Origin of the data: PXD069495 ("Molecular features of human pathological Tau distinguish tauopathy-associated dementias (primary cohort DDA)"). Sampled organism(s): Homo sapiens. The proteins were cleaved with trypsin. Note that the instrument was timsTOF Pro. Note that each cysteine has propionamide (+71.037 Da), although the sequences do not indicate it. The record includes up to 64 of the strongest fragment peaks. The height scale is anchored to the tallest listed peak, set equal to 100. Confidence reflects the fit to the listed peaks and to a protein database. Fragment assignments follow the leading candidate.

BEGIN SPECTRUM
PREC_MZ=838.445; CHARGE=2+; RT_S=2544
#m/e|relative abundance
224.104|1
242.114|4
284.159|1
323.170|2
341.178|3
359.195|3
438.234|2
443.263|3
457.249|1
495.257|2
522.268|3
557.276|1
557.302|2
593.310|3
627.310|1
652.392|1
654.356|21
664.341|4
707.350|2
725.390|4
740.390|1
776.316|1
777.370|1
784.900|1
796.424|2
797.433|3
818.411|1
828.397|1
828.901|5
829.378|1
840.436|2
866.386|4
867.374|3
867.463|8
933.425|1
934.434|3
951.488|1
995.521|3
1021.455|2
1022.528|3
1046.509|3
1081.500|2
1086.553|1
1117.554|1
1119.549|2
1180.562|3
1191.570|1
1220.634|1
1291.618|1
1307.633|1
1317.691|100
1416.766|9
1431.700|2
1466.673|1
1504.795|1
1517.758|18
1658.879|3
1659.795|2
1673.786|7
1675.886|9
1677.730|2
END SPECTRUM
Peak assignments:
557.302 → y(5)
654.356 → y(6)
725.390 → y(7)
796.424 → y(8)
867.463 → y(9)
995.521 → y(10)
1220.634 → y(13)
1317.691 → y(14)
1416.766 → y(15)
359.195 → b(4)
951.488 → b(11)
1022.528 → b(12)
242.114 → b(3)-H2O
341.178 → b(4)-H2O
438.234 → b(5)-H2O
495.257 → b(6)-H2O
284.159 → int(SVP)
323.170 → int(PGPA)
522.268 → int(PGPAQA)
Candidate: ATSVPGPAQAAAPPEVGR (confident, 99%)
Modified residues: none
Calculated mass: 1674.8689 Da
Organism: Homo sapiens
Order not fixed by the main ion series: A1-S3, G6-A8, P14-R18